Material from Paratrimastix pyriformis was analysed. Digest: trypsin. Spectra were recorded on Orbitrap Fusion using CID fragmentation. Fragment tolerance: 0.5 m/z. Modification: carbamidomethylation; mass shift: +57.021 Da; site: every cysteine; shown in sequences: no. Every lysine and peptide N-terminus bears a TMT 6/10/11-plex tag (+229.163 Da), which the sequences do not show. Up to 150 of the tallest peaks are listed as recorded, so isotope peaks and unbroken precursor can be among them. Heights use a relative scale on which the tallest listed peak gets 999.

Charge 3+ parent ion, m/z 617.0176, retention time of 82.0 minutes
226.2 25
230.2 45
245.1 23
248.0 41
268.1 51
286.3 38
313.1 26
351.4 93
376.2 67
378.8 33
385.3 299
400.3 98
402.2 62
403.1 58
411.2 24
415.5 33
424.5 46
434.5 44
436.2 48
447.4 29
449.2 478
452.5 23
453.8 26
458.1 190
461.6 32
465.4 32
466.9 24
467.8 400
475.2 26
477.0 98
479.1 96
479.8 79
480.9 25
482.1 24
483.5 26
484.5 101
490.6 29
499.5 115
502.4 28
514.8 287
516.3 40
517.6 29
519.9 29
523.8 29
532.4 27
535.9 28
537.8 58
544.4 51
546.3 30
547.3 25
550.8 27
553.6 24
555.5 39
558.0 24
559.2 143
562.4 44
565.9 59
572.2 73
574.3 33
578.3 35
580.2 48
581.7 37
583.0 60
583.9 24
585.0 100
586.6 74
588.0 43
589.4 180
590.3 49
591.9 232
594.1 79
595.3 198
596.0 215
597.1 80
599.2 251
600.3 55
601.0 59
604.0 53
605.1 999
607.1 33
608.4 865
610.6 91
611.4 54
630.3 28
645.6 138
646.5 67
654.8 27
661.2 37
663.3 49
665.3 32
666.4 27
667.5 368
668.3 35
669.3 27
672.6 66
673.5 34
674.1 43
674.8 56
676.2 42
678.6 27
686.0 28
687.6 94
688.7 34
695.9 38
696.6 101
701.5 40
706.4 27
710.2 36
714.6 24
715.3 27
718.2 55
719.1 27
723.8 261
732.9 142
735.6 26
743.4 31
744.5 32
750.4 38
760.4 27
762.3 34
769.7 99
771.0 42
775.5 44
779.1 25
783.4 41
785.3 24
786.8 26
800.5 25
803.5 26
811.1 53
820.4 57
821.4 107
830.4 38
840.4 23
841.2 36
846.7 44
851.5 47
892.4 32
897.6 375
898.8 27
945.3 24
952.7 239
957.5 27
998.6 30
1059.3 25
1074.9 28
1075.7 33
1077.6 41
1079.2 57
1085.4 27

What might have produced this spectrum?
TPAPAPSTPGASTVPLR
Conf.: 99%
Close rivals: -

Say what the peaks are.
y(3) 385.3, a(2) 400.3, y(9)++ 449.2, b(8)-H2O++ 467.8, b(8)++ 477.0, y(4) 484.5, b(3) 499.5, b(11)++ 589.4, y(12)++ 591.9, b(5) 667.5, b(5) 13C 668.3, b(14)++ 732.9, y(8) 800.5, b(7) 851.5, y(9) 897.6, b(8) 952.7, y(10) 998.6

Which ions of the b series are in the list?
b3, b5, b7, b8, b11 and b14.